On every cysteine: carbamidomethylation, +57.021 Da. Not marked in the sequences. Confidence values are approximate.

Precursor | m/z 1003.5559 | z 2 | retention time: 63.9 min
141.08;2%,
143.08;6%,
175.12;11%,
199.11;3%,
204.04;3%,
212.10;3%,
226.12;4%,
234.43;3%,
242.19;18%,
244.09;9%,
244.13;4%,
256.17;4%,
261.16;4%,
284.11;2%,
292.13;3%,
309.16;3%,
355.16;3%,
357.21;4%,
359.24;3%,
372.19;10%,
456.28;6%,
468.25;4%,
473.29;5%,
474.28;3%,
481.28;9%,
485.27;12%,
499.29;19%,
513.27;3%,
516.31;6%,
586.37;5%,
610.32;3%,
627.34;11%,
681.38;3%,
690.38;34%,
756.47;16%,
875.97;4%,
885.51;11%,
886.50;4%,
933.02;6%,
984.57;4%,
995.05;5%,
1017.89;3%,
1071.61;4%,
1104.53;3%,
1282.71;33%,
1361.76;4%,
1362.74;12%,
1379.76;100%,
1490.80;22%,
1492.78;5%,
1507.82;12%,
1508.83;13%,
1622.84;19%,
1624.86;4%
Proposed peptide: (+43.01)-VLKDQPPNSVEGLLNALR
Conf.: confident
Alternatives: none found
Mods: carbamylation on the N-terminus; Theoretical neutral mass: 2005.0956 Da; Matched intensity: 86%; Cleavages seen: 14 of 17; Organism: Homo sapiens; Residues the ladder does not order: P7-N8, G12-L13, A16-L17
Peak identities: 175.12 [y1]; 359.24 [y3]; 473.29 [y4]; 586.37 [y5]; 756.47 [y7]; 885.51 [y8]; 984.57 [y9]; 1071.61 [y10]; 1282.71 [y12]; 1379.76 [y13]; 690.38 [y13^2]; 1507.82 [y14]; 1622.84 [y15]; 875.97 [y16^2]; 143.08 [b1]; 256.17 [b2]; 499.29 [b4]; 627.34 [b5]; 1361.76 [y13-H2O]; 1362.74 [y13-NH3]; 681.38 [y13-H2O^2]; 1490.80 [y14-NH3]; 481.28 [b4-H2O]; 610.32 [b5-NH3]; 995.05 [parent-NH3^2]; 212.10 [internal PN]; 226.12 [internal QP]; 242.19 [internal LK]; 244.09 [internal DQ]; 244.13 [internal KD]; 309.16 [internal PPN]; 357.21 [internal LKD]; 372.19 [internal KDQ]; 485.27 [internal LKDQ]; 1508.83 [y14+i]

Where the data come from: The analysed material came from Homo sapiens. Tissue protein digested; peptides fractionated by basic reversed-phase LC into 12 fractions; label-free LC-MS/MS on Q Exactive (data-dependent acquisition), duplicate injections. The sample: material: lung tissue; clinical group: lung squamous cell carcinoma tumor; method: label-free LC-MS/MS, Q Exactive, basic reversed-phase fractionation; fraction: bRPLC fraction 01. Cleavage enzyme: trypsin. Fragmentation was carried out by HCD.